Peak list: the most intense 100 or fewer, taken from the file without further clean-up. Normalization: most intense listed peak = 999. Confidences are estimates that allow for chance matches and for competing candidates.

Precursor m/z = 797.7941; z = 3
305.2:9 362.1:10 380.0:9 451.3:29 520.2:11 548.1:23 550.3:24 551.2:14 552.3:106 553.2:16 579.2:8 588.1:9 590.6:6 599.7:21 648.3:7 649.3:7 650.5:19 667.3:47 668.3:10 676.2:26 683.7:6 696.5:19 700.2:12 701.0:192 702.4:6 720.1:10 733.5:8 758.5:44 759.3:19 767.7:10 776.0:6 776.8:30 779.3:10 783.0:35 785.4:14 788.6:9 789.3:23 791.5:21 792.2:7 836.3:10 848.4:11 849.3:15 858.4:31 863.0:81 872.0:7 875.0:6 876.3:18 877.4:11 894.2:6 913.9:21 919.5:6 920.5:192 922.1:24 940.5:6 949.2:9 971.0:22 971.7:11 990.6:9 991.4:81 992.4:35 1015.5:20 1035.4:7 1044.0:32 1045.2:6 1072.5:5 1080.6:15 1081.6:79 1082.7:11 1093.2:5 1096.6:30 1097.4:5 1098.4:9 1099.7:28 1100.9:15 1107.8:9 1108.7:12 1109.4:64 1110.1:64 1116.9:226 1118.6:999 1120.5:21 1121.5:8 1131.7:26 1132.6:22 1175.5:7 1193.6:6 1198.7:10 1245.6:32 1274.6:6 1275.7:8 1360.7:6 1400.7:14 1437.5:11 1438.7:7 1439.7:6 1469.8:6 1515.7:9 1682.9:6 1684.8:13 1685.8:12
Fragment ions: 451.3 y(1) +K[TMTpro] | 552.3 y(2) +T | 667.3 y(3) +D | 1099.7 y(4) +K[TMTpro] | 550.3 y(4)++ | 599.7 y(5)++ +V | 701.0 y(7)++ +TT | 758.5 y(8)++ +D | 1015.5 y(12)++ | 548.1 b(2) +[TMTpro]-GW | 676.2 b(3) +Q | 991.4 b(6) +TVD | 863.0 b(10)++ | 920.5 b(11)++ +D | 971.0 b(12)++ +T | 1081.6 y(4)-H2O | 553.2 y(2) iso1 | 668.3 y(3) iso1 | 992.4 b(6) iso1 | 1082.7 y(4)-H2O iso1
Best hit: [TMTpro]-GWQTVDTTVK[TMTpro]DTK[TMTpro], near certain, 99%
Modifications: a TMTpro tag on the N-terminus, a TMTpro tag on K10 and a TMTpro tag on K13; Elemental formula: C88[13C]21H178N20[15N]6O32; Precursor mass error: -0.9 ppm; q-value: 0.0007; Order not shown by the fragments: T4-V5

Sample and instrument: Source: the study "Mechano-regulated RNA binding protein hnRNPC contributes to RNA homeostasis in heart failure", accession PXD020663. The sample is from Homo sapiens. Enzymatic digestion was performed using trypsin. Fragmentation was carried out by CID, with Orbitrap Fusion Lumos as the instrument. MS2 resolution: low (0.5 m/z tolerance).